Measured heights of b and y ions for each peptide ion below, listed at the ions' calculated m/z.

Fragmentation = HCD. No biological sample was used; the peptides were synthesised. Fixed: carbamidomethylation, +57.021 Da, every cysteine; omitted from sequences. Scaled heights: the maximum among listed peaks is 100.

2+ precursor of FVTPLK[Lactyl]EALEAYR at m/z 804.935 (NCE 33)
175.119 66 y1
247.144 55 b2
348.192 15 b3
409.219 10 y3
631.343 32 y10++
722.383 32 y6
851.426 59 y7
1051.542 69 y8
1164.626 32 y9
1261.679 100 y10
1362.726 35 y11

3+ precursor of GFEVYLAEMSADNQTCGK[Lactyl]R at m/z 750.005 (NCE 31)
175.119 100 y1
205.097 93 b2
334.140 59 b3
375.235 14 y2
432.257 30 y3
433.208 19 b4
525.735 13 y8++
561.254 3 y9++
592.287 4 y4
709.356 17 b6
770.330 5 y13++
780.393 9 b7
821.393 3 y6
909.435 24 b8
935.436 1 y7
1040.476 1 b9
1095.993 2 y18++
1127.508 4 b10

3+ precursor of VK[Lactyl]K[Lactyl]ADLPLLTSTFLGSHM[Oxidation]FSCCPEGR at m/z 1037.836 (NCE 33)
175.119 46 y1
181.095 11 y3++
232.140 47 y2
300.192 100 b2
361.183 12 y3
458.236 32 y4
500.308 56 b3
571.345 12 b4
686.372 13 b5
1271.082 15 y22++

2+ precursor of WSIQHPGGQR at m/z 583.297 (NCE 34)
175.119 43 y1
274.119 12 b2
326.170 8 y6++
360.199 2 y3
387.203 2 b3
390.199 2 y7++
417.220 8 y4
446.741 5 y8++
490.257 15 y9++
514.273 100 y5
651.332 40 y6
652.320 13 b5
779.391 26 y7
806.394 2 b7
892.475 11 y8
979.507 14 y9

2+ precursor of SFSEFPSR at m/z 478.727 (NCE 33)
175.119 18 y1
235.108 21 b2
253.640 2 y4++
262.151 2 y2
322.140 3 b3
359.204 33 y3
506.272 46 y4
635.315 17 y5
722.347 100 y6
869.415 1 y7

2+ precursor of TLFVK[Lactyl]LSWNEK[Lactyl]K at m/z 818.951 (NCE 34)
147.113 41 y1
215.139 61 b2
347.229 100 y2
476.271 22 y3
590.314 75 y4
863.426 42 y6
1176.626 17 y8

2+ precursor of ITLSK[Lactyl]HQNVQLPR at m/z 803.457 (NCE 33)
175.119 13 y1
215.139 20 b2
272.172 46 y2
328.223 1 b3
385.256 18 y3
415.255 5 b4
496.275 31 y8++
513.314 21 y4
547.304 1 b9++
596.333 14 y9++
612.383 12 y5
615.371 4 b5
639.849 23 y10++
696.391 25 y11++
726.426 39 y6
746.915 29 y12++
752.430 10 b6
854.484 72 y7
880.489 7 b7
991.543 100 y8
994.532 6 b8
1093.600 10 b9
1191.659 22 y9
1221.659 13 b10
1278.691 41 y10
1334.743 7 b11
1391.775 14 y11
1492.823 3 y12

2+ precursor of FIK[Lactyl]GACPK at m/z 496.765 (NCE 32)
147.113 43 y1
244.166 100 y2
261.160 43 b2
295.171 1 b5++
366.689 25 y6++
404.196 3 y3
475.233 10 y4
518.297 3 b4
532.255 24 y5
589.334 2 b5
732.371 2 y6

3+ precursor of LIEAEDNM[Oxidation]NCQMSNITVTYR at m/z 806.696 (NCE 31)
175.119 69 y1
227.175 83 b2
338.182 12 y2
356.218 26 b3
427.255 13 b4
439.230 55 y3
538.298 27 y4
556.298 5 b5
639.346 100 y5
671.325 8 b6
743.842 15 y12++
752.430 22 y6
866.473 31 y7
932.403 12 b8
953.505 74 y8
1046.446 7 b9
1084.546 34 y9
1212.604 8 y10

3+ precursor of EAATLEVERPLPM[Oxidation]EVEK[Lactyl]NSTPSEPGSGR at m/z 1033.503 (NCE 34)
175.119 16 y1
201.087 13 b2
272.124 7 b3
373.172 6 b4
393.691 5 y8++
473.247 99 y5
602.289 8 y6
786.374 100 y8
887.422 18 y9
974.454 34 y10
999.511 19 b9
1088.497 30 y11
1096.563 7 b10
1193.071 5 y21++
1209.647 35 b11
1288.613 16 y12
1363.669 7 y24++
1417.655 17 y13
1516.724 6 y14
1582.778 5 b14
1810.889 7 b16

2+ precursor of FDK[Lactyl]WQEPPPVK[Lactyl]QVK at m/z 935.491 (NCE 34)
147.113 10 y1
246.181 3 y2
463.219 48 b3
574.356 8 y4
649.298 9 b4
770.477 8 y6
867.530 22 y7
906.399 5 b6
964.583 100 y8
1093.625 4 y9
1221.684 3 y10

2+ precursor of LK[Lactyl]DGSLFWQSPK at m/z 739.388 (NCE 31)
147.113 22 y1
244.166 40 y2
314.207 65 b2
331.198 74 y3
417.224 1 b7++
459.256 33 y4
486.256 7 b4
496.764 1 y8++
510.263 6 b8++
525.274 1 y9++
573.288 2 b5
574.293 1 b9++
645.336 32 y5
682.846 1 y11++
792.404 37 y6
905.488 20 y7
992.520 14 y8
1019.520 1 b8
1049.542 57 y9
1147.578 19 b9
1164.568 100 y10
1364.684 1 y11